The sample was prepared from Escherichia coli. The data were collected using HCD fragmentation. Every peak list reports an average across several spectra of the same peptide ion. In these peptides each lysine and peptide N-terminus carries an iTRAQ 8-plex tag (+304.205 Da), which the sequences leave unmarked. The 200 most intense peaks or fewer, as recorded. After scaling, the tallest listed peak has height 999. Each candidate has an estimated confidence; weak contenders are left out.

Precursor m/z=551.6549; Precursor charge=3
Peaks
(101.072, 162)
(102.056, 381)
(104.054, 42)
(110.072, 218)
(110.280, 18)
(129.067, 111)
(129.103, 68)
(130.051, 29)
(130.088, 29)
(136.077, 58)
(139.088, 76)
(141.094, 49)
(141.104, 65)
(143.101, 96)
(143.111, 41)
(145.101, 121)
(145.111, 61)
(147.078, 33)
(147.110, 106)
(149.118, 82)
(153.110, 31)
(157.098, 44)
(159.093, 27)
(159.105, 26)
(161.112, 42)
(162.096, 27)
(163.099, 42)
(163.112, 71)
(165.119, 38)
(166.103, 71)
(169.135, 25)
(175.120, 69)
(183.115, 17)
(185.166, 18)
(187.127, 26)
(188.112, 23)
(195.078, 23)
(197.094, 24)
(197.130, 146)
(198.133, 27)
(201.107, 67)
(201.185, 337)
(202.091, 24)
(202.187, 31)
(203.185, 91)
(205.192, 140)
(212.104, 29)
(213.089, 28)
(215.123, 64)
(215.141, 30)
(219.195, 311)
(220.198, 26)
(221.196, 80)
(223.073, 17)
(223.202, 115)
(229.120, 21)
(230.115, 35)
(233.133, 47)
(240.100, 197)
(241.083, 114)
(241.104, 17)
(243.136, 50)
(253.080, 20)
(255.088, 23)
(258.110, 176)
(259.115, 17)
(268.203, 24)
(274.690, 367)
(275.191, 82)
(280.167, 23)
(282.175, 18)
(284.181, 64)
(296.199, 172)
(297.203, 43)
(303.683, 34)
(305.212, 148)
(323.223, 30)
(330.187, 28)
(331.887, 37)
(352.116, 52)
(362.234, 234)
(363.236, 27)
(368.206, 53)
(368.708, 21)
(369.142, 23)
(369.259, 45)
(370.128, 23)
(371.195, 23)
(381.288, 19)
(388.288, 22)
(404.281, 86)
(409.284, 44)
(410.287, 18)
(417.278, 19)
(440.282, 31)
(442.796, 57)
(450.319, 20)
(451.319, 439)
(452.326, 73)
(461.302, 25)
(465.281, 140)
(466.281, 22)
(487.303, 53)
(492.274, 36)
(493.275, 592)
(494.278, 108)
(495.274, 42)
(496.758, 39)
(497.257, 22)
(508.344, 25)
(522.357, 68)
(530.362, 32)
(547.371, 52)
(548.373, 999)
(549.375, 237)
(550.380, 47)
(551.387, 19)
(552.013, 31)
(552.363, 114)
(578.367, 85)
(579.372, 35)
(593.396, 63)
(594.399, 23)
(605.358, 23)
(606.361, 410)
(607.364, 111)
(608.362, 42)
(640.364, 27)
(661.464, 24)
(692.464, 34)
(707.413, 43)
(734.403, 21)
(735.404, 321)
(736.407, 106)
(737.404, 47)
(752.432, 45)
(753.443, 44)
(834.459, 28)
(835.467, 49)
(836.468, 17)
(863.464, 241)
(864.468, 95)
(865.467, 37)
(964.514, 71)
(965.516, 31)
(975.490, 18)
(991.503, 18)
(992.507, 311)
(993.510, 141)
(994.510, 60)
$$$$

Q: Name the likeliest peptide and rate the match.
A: GMIEQEIPK (confidence 99%)

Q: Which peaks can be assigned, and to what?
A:
101.072: imm Q
102.056: imm E
104.054: imm M
215.141: int. IE-28
230.115: int. EQ-28
240.100: int. EQ-18
241.104: int. EQ-18 iso1
243.136: int. IE
258.110: int. EQ
259.115: int. EQ iso1
274.690: y2^2
275.191: y2^2 iso1
305.212: cleaved tag
362.234: b1
363.236: b1 iso1
371.195: int. IEQ
451.319: y1
452.326: y1 iso1
465.281: a2
466.281: a2 iso1
493.275: b2
494.278: b2 iso1
495.274: b2 iso2
530.362: y2-18
548.373: y2
549.375: y2 iso1
550.380: y2 iso2
551.387: y2 iso3
578.367: a3
579.372: a3 iso1
606.361: b3
607.364: b3 iso1
608.362: b3 iso2
661.464: y3
707.413: a4
735.404: b4
736.407: b4 iso1
737.404: b4 iso2
835.467: a5
836.468: a5 iso1
863.464: b5
864.468: b5 iso1
865.467: b5 iso2
964.514: a6
965.516: a6 iso1
975.490: b6-17
992.507: b6
993.510: b6 iso1
994.510: b6 iso2

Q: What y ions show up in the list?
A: y1, y2 and y3.

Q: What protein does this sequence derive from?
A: Curved DNA-binding protein (cbpA, P36659), residues 150 to 158.

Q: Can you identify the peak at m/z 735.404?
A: The m/z 735.404 peak is b4, meaning the first 4 residues (GMIE), charge 1+.

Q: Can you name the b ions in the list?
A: b1, b2, b3, b4, b5 and b6.